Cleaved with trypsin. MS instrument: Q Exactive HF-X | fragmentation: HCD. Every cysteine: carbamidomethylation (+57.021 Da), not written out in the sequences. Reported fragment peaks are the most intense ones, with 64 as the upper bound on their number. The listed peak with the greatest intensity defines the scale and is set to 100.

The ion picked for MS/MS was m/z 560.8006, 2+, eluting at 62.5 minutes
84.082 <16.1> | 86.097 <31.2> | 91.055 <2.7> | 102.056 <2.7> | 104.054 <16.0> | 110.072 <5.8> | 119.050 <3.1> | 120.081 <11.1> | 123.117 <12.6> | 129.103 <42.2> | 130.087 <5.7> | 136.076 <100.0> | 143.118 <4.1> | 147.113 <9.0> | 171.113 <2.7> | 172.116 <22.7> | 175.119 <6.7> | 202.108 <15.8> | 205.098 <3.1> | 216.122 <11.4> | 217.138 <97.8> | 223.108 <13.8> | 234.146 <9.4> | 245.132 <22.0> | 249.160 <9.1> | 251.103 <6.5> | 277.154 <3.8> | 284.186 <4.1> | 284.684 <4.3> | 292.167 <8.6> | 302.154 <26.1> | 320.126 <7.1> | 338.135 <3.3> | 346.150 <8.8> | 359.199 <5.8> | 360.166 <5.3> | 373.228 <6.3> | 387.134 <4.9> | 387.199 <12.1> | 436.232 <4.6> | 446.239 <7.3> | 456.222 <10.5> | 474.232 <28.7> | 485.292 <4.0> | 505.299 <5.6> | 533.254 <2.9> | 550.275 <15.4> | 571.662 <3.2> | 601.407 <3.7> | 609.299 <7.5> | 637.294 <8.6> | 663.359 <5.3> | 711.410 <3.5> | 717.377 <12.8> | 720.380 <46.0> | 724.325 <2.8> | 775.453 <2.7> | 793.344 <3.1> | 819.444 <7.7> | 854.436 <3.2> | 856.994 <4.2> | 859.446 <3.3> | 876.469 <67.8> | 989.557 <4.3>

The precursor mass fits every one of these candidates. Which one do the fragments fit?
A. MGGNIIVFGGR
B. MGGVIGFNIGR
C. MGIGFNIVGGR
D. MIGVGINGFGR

D. Matched b and y ions per candidate: 3 for A, 3 for B, 4 for C and 10 for D.

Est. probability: 99%
Annotation:
217.138 → a2
876.469 → y9
720.380 → y7
86.097 → imm(L/I)
302.154 → b3
245.132 → b2
104.054 → imm(M)
550.275 → y5
120.081 → imm(F)
819.444 → y8
175.119 → y1
663.359 → y6
436.232 → y4
989.557 → y10
143.118 → int. IG-CO
859.446 → y9-NH3
205.098 → int. GF
171.113 → int. IG
Likely interfering peptide: RTESYSSYIYKVLKQVHPDTGISK, 5+, precursor 560.70. Ions: y1 147.113, y2 234.146, b3 387.199, b4 474.232, y5 505.299, b5 637.294, y7 717.377, b6 724.325, y8 854.436